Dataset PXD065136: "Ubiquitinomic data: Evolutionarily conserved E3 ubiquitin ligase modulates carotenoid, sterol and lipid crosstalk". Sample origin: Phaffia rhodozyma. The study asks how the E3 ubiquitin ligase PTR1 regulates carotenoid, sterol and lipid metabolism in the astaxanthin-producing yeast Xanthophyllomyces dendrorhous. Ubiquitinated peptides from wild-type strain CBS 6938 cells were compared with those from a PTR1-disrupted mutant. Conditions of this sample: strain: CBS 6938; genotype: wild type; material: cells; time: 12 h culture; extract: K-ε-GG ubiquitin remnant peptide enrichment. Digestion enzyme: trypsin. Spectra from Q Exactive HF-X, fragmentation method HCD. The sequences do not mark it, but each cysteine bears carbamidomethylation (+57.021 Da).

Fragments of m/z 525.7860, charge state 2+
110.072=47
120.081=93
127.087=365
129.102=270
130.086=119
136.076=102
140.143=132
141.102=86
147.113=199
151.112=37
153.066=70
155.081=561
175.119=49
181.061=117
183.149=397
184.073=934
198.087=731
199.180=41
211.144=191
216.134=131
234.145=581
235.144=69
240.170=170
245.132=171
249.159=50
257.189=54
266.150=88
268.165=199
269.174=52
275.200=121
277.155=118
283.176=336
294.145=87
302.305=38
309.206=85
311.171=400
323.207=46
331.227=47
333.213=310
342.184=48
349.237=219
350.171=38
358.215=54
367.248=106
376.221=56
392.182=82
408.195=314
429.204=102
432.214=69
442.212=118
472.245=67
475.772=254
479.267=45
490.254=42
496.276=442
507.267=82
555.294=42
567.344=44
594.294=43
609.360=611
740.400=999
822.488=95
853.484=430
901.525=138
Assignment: (carb)-GPLMLYVSK
Estimated confidence: highly likely
Formula: C48H79N11O13S; Calculated monoisotopic mass: 1049.5580 Da; Matched intensity: 62%; Cleavages seen: 8 of 8; Protein: Elongation factor 2 (A0A0F7SHF5); Location: 368-376; Species: Phaffia rhodozyma; Stretches of unproven order: none
Labelled peaks: y1-H2O = 129.10 | y1-NH3 = 130.09 | immonium Y = 136.08 | y1 = 147.11 | internal PL-CO = 183.15 | b2 = 198.09 | internal PL = 211.14 | y2-H2O = 216.13 | y2 = 234.15 | internal LM = 245.13 | internal LY-CO = 249.16 | internal LY = 277.16 | a3 = 283.18 | b3 = 311.17 | y3 = 333.21 | internal PLM = 342.18 | internal YVS = 350.17 | internal LML = 358.22 | internal LYV = 376.22 | internal MLY = 408.20 | b4 = 442.21 | y8 2+ = 475.77 | y4 = 496.28 | internal MLYV = 507.27 | b5 = 555.29 | y5 = 609.36 | y6 = 740.40 | y7 = 853.48